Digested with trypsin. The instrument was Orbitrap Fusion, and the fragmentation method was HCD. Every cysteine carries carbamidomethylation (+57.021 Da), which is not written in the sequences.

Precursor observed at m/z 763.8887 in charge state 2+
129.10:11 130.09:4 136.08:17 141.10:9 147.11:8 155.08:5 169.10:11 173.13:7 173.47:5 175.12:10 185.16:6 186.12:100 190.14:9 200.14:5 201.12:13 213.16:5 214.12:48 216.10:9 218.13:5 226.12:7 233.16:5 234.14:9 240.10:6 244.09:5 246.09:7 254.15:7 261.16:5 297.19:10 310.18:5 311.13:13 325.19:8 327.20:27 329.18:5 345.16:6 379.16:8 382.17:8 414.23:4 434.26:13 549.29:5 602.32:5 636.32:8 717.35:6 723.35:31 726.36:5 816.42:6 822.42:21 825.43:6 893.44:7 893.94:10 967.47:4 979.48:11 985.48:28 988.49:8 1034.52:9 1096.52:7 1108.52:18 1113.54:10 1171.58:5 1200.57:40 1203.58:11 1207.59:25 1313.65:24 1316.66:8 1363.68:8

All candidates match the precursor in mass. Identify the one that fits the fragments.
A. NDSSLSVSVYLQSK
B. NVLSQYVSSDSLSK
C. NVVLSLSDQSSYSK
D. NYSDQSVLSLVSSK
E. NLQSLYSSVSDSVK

Pick B, NVLSQYVSSDSLSK. A count of matched b and y ions gives 2 for A, 14 for B, 4 for C, 2 for D and 3 for E.

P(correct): 99%
Annotation: y1-H2O (129.10), y1-NH3 (130.09), imm(Y) (136.08), y1 (147.11), internal LS-CO (173.13), internal VL-CO (185.16), a2 (186.12), internal LS (201.12), internal VL (213.16), b2 (214.12), internal SQ (216.10), y2 (234.14), b3-NH3 (310.18), b3 (327.20), internal LSQ (329.18), internal SQY (379.16), b4 (414.23), y4 (434.26), y5 (549.29), y6 (636.32), y7 (723.35), y8 (822.42), y9-H2O (967.47), y9 (985.48), y10-NH3 (1096.52), y10 (1113.54), y11 (1200.57), y12 (1313.65)